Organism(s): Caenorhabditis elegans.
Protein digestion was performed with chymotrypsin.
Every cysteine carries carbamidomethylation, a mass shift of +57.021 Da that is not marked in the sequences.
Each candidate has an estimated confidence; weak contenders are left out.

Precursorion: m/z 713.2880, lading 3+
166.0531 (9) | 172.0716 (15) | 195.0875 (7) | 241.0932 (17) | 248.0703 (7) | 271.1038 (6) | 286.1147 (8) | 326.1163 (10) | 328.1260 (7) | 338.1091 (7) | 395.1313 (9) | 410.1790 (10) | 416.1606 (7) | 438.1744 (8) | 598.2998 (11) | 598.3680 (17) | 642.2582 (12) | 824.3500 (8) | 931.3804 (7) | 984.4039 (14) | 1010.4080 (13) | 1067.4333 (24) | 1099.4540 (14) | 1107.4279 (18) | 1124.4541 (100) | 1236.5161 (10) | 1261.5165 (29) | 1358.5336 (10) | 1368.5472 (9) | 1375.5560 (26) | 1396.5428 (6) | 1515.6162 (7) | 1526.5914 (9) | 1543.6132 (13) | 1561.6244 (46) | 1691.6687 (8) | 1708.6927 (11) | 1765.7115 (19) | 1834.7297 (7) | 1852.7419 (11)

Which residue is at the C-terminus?
Phenylalanine, F.

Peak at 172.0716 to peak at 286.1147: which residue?
Observed 114.0431, residue mass 114.0429, matched to asparagine (N).

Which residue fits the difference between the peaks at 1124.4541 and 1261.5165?
The gap is 137.0624, which matches histidine (H), residue mass 137.0589.

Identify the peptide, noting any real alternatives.
GGGNSGFGEGGHGGGERNNNCF, 99%

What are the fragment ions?
y2 at 326.1163, y6 at 824.3500, y8 at 1010.4080, y9 at 1067.4333, y10 at 1124.4541, y11 at 1261.5165, y13 at 1375.5560, y15 at 1561.6244, y16 at 1708.6927, y17 at 1765.7115, y18 at 1852.7419, b3 at 172.0716, b4 at 286.1147, y10-NH3 at 1107.4279, y13-NH3 at 1358.5336, y15-H2O at 1543.6132, y16-NH3 at 1691.6687, y18-H2O at 1834.7297, int GH at 195.0875

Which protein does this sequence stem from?
ATP-dependent RNA helicase glh-1 (glh-1, P34689), residues 140 to 161.

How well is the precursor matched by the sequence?
Theory gives m/z 713.2878; the error is then +0.3 ppm.